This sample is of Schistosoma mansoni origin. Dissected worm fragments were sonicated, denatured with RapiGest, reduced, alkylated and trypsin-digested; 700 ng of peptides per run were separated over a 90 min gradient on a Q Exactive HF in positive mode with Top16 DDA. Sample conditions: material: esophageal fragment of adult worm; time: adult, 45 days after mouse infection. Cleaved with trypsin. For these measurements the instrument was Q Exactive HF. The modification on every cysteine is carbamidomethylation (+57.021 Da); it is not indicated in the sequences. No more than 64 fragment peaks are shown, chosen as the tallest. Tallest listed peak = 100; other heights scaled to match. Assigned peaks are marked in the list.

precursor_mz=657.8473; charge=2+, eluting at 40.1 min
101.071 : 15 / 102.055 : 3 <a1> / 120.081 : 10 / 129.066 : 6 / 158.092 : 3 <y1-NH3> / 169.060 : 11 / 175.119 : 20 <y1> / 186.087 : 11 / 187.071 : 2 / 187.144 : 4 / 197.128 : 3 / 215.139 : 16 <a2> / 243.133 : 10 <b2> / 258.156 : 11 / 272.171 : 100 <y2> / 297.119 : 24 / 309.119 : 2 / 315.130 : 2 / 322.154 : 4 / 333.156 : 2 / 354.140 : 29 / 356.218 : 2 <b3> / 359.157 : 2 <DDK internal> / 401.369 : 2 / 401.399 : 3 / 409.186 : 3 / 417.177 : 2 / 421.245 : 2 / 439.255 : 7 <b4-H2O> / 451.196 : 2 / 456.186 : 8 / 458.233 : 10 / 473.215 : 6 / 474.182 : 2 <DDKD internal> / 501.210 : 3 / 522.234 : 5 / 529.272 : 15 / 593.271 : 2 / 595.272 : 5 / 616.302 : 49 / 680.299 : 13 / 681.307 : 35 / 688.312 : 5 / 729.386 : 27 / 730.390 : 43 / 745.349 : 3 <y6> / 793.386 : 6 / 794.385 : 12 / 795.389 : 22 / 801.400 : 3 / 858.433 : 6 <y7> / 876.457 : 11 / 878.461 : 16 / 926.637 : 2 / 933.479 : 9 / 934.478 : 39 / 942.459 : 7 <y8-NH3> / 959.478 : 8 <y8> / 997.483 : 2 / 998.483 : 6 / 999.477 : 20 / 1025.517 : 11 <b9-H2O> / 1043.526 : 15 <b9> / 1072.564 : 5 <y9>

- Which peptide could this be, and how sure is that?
  1. ELLTLDDKDPR	99%
Likely interfering peptide: EGQGFISAAEM(ox)R, charge 2, m/z 656.30; its peaks: b2 187.07, b3 315.13, y2 322.15, y3 451.20, y4 522.23, y5 593.27, y6 680.30, y7 793.39, y9 997.48